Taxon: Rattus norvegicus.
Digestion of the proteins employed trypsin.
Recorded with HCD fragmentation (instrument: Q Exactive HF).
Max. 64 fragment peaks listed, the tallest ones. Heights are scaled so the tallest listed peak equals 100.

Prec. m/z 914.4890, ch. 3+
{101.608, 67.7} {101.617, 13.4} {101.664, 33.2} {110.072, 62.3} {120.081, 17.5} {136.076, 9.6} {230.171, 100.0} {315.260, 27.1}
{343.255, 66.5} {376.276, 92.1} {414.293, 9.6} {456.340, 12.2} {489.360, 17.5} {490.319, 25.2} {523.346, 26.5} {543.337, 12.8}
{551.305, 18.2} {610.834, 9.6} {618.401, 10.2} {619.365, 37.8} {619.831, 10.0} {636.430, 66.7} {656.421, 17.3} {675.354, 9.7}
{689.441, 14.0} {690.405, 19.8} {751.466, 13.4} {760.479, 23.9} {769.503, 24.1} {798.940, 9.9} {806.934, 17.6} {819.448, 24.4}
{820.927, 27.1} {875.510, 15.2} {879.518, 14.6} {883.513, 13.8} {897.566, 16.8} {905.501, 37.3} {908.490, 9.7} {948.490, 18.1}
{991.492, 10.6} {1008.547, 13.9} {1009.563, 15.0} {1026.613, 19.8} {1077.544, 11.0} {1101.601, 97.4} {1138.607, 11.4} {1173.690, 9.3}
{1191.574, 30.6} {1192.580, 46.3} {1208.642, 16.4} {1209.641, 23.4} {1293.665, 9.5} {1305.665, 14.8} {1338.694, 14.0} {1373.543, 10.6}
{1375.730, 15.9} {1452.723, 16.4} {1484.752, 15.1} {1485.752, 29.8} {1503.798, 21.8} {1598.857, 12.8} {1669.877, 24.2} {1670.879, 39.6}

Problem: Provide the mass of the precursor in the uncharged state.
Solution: M = (m/z − 1.00728) × 3 = 2740.445 Da.

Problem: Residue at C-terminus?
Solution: Lysine, symbol K.

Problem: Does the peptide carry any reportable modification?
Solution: Affirmative: a TMT 6/10/11-plex tag on the N-terminus, deamidation on N15 and a TMT 6/10/11-plex tag on K20.

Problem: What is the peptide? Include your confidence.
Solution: [TMT6plex]-AIELLQEFSDQHPEN[Deamidated]AAEIK[TMT6plex]
Estimated confidence: 0.98

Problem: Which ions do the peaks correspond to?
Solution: y1+ (376.276), y2+ (489.360), y3+ (618.401), y4+ (689.441), y5+ (760.479), y6+ (875.510), y8+ (1101.601), y8++ (551.305), y9++ (619.831), b2+ (414.293), b3+ (543.337), b4+ (656.421), b5+ (769.503), b6+ (897.566), b7+ (1026.613), b8+ (1173.690), b10+ (1375.730), b11+ (1503.798), b12++ (820.927), b15++ (991.492), y9-H2O++ (610.834), y10-NH3++ (675.354), precursor-H2O+++ (908.490), H immonium (110.072), F immonium (120.081), cleaved tag (230.171)

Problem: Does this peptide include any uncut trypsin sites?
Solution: Missed sites: 0.

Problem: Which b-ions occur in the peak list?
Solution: b2, b3, b4, b5, b6, b7, b8, b10, b11, b12 and b15.

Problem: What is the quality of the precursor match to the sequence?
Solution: The calculated m/z comes out at 914.4848, for an error of +4.6 ppm.

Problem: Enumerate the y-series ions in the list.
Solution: y1, y2, y3, y4, y5, y6, y8 and y9.